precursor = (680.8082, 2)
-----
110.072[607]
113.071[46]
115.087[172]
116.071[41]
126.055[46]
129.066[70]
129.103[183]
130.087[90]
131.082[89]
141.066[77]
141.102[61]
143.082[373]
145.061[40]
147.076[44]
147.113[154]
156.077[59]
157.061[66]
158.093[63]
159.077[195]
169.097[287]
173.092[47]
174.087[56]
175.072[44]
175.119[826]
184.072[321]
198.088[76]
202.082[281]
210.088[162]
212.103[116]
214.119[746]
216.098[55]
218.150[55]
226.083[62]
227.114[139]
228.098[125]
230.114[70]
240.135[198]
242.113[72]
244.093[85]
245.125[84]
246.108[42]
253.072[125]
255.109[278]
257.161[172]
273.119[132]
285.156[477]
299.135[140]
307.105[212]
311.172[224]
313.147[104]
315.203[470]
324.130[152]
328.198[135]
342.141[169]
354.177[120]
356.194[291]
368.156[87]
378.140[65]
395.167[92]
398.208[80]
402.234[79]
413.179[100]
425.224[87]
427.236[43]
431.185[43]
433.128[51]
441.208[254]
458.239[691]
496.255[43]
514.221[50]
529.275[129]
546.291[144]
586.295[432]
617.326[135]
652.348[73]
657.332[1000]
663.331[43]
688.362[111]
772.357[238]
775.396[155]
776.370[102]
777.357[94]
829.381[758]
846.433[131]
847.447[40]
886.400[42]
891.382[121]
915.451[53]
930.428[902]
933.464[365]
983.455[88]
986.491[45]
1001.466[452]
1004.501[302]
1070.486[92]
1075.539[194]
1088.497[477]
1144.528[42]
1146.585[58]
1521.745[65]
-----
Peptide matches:
1) GGSASATGDAGAPADR [0.99]
PTMs: none
Cleavages seen: 11 of 15
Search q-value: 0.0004
Precursor neutral mass: 1359.602 Da
Order not fixed by the main ion series: G1-S3, P13-D15
Fragment ions: 175.119 (y(1)) | 458.239 (y(4)) | 529.275 (y(5)) | 586.295 (y(6)) | 657.332 (y(7)) | 772.357 (y(8)) | 829.381 (y(9)) | 930.428 (y(10)) | 1001.466 (y(11)) | 1088.497 (y(12)) | 202.082 (b(3)) | 273.119 (b(4)) | 431.185 (b(6)) | 158.093 (y(1)-NH3) | 441.208 (y(4)-NH3) | 983.455 (y(11)-H2O) | 1070.486 (y(12)-H2O) | 184.072 (b(3)-H2O) | 255.109 (b(4)-H2O) | 342.141 (b(5)-H2O) | 413.179 (b(6)-H2O) | 514.221 (b(7)-H2O) | 174.087 (a(3)) | 245.125 (a(4)) | 129.066 (int. AG) | 131.082 (int. SA-CO) | 141.066 (int. SA-H2O) | 141.102 (int. AP-CO) | 145.061 (int. GS) | 159.077 (int. SA) | 169.097 (int. AP) | 173.092 (int. AT) | 198.088 (int. GSA-H2O) | 212.103 (int. ASA-H2O) | 216.098 (int. GSA) | 228.098 (int. SAS-H2O) | 230.114 (int. ASA) | 240.135 (int. APA) | 244.093 (int. GDA) | 246.108 (int. SAS)

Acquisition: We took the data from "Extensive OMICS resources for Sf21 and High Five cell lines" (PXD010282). The study covers Spodoptera frugiperda and Trichoplusia ni. Sample conditions: strain: Sf21; material: cells; extract: tryptic peptides, high pH reversed-phase prefractionated; method: MaxQuant Andromeda peak list, HCD FTMS. Proteins were cut into peptides with trypsin. Fragments with a clear isotope pattern were recalculated as singly charged ions.